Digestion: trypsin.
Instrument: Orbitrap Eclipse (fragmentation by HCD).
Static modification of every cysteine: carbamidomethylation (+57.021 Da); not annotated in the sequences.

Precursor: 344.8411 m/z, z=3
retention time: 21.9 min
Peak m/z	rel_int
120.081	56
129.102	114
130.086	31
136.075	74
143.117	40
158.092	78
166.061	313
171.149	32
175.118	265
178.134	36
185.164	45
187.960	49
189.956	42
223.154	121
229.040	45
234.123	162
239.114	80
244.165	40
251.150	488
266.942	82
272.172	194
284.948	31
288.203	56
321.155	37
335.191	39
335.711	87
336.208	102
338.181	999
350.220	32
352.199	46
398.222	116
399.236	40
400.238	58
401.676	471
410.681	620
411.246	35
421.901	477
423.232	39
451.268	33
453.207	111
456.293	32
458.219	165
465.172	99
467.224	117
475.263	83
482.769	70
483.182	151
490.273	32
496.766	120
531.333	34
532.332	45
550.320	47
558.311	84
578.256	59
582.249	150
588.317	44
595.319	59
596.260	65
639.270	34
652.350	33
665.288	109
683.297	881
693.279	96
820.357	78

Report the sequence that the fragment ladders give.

Charge 3+ and m/z 344.8411 put the neutral mass of the precursor at 1031.501 Da.

Starting from water plus a proton (19.018), the y series reads from the C-terminus:
y1 175.118: +156.100 = R
y2 338.181: +163.063 = Y
y3 453.207: +115.026 = D
y4 582.249: +129.042 = E
y5 683.297: +101.048 = T
y6 820.357: +137.060 = H
Final y -> MH+: 212.15 = possibly L/I + V

b series, read from the N-terminus, beginning at a proton (1.007):
b(n) 350.220: +349.213 = a gap (residues unknown)
b(n) 451.268: +101.048 = T

The steps fix [gap 212.15]HTEDYR, where a mass stands for residues that they leave open.

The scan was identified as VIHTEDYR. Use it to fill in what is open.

VI weighs 212.152, for the gap of 212.15.
Peptide mass: 1031.504 Da (calculated).

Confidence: secure
Marked peaks:
ion	m/z
y1	175.118
y2	338.181
y3	453.207
y4	582.249
y5	683.297
y6	820.357
y6++	410.681
y7++	467.224
b3	350.220
b4	451.268
y1-NH3	158.092
y2-NH3	321.155
y5-H2O	665.288
y6-H2O++	401.676
y7-H2O++	458.219
a2	185.164
internal-IH-CO	223.154
internal-HT	239.114
internal-IH	251.150
internal-IHT	352.199
internal-HTED	483.182
Imm-Y	136.075